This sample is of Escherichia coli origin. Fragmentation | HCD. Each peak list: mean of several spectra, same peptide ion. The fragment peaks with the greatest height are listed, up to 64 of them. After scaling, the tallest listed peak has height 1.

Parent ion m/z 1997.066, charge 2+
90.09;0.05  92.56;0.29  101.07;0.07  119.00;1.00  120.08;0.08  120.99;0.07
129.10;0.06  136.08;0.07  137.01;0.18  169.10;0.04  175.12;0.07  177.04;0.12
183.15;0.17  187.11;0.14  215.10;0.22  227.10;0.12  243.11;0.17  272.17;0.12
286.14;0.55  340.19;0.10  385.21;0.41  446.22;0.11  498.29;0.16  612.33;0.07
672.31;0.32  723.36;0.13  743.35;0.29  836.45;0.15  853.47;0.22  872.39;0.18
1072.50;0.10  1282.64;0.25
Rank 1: DVAVLNQLPLVQPEIVPVGATIDDTLPITVEAPEACPR (90%)
Modified residues: none | Chemical formula: C178H294N44O57S | Protein match: Phenylalanine--tRNA ligase beta subunit (pheT, P07395) | Order not fixed by the main ion series: D1-V2, Q7-L8, P9-L26, P27-I28, T29-V30, P33-E34, A35-C36
Fragment ions: {"101.07": "Q immonium", "169.10": "int(AP)", "175.12": "y1+", "187.11": "a2+", "215.10": "b2+", "227.10": "int(PE)", "243.11": "int(NQ)", "272.17": "y2+", "286.14": "b3+", "340.19": "int(PEI)", "385.21": "b4+", "446.22": "y4+", "498.29": "b5+", "612.33": "b6+", "672.31": "y6+", "723.36": "b7-NH3+", "743.35": "y7+", "836.45": "b8-NH3+", "853.47": "b8+", "872.39": "y8+", "1072.50": "y10+", "1282.64": "y12+"}